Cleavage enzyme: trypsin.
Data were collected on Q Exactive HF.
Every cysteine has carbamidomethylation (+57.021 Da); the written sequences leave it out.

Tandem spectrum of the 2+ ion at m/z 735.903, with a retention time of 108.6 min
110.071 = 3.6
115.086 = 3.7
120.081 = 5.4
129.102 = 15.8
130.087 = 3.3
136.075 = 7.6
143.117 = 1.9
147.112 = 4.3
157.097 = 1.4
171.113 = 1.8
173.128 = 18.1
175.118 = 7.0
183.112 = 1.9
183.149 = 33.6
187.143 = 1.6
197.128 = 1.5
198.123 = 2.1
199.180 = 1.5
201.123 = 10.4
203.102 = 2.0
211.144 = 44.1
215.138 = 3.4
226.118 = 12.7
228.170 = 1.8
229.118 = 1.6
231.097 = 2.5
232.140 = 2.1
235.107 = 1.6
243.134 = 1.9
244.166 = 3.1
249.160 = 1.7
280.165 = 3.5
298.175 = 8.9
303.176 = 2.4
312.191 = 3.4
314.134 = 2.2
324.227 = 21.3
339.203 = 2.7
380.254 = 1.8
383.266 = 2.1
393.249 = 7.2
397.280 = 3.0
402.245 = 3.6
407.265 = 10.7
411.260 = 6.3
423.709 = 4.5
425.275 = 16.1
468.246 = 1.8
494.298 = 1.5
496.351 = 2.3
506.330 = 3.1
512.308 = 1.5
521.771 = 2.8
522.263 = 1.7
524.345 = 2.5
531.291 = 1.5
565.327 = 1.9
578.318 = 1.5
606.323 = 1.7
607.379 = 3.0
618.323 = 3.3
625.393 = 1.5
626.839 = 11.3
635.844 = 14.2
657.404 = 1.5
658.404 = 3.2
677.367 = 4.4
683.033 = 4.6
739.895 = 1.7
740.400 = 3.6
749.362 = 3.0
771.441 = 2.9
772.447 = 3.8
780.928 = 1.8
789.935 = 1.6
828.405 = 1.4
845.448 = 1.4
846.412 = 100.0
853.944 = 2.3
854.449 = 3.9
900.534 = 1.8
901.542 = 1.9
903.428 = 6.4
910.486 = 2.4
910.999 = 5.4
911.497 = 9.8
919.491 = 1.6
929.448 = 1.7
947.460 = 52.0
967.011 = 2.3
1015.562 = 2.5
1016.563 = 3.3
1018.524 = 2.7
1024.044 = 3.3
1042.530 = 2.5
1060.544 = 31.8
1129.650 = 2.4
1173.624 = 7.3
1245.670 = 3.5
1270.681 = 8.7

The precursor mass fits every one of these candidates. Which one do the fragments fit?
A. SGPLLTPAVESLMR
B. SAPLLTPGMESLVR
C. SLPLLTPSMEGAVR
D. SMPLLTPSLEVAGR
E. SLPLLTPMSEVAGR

Pick E, SLPLLTPMSEVAGR.

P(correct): 99%
Annotation: {"internal VA-CO": 143.117, "internal VA": 171.113, "a(2)+": 173.128, "y(1)+": 175.118, "b(2)-H2O+": 183.112, "internal LP-CO": 183.149, "internal LT-CO": 187.143, "internal LT-H2O": 197.128, "b(2)+": 201.123, "internal LP": 211.144, "internal LT": 215.138, "internal EV": 229.118, "y(2)+": 232.140, "b(3)-H2O+": 280.165, "b(3)+": 298.175, "y(3)+": 303.176, "internal LTP": 312.191, "internal LPL": 324.227, "a(4)+": 383.266, "b(4)-H2O+": 393.249, "y(4)+": 402.245, "b(4)+": 411.260, "y(8)++": 423.709, "internal PLLT": 425.275, "a(5)+": 496.351, "b(5)-H2O+": 506.330, "y(10)-H2O++": 521.771, "y(10)-NH3++": 522.263, "b(5)+": 524.345, "y(5)+": 531.291, "y(11)-H2O++": 578.318, "b(6)-H2O+": 607.379, "y(6)+": 618.323, "b(6)+": 625.393, "y(12)-H2O++": 626.839, "y(12)++": 635.844, "y(7)+": 749.362, "y(8)-H2O+": 828.405, "y(8)+": 846.412, "y(9)-H2O+": 929.448, "y(9)+": 947.460, "y(10)-H2O+": 1042.530, "y(10)+": 1060.544, "y(11)+": 1173.624, "y(12)+": 1270.681}